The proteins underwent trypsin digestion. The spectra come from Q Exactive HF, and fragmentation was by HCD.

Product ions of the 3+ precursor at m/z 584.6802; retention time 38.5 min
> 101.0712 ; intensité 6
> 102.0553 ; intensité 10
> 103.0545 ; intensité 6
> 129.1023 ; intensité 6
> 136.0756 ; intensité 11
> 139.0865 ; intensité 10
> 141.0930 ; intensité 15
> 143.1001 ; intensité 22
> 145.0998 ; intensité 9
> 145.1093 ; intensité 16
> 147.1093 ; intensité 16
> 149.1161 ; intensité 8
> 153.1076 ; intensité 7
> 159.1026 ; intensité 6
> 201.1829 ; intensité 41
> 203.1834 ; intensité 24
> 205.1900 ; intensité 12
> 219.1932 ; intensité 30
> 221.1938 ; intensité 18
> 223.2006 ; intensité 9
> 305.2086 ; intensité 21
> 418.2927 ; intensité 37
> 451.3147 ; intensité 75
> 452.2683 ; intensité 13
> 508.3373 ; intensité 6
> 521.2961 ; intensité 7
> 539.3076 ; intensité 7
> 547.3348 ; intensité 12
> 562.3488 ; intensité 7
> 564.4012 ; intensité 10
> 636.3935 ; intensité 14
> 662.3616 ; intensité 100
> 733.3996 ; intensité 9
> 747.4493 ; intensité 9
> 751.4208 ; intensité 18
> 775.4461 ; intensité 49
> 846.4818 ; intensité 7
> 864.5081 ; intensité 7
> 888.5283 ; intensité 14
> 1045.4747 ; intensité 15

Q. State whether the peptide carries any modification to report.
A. Yes, list an iTRAQ 8-plex tag on the N-terminus, deamidation on N3, deamidation on N7 and an iTRAQ 8-plex tag on K10.

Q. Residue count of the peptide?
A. Residue count: 10.

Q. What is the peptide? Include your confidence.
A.
  [+304.2054]-LEN[+0.9840]LIIN[+0.9840]GQK[+304.2054]	0.99

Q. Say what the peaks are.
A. 101.0712 -> imm Q, 102.0553 -> imm E, 305.2086 -> whole tag, 418.2927 -> b1, 451.3147 -> y1, 547.3348 -> b2, 562.3488 -> y2-NH3, 636.3935 -> y3, 662.3616 -> b3, 747.4493 -> a4, 751.4208 -> y4, 775.4461 -> b4, 864.5081 -> y5, 888.5283 -> b5

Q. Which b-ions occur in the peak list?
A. b1, b2, b3, b4 and b5.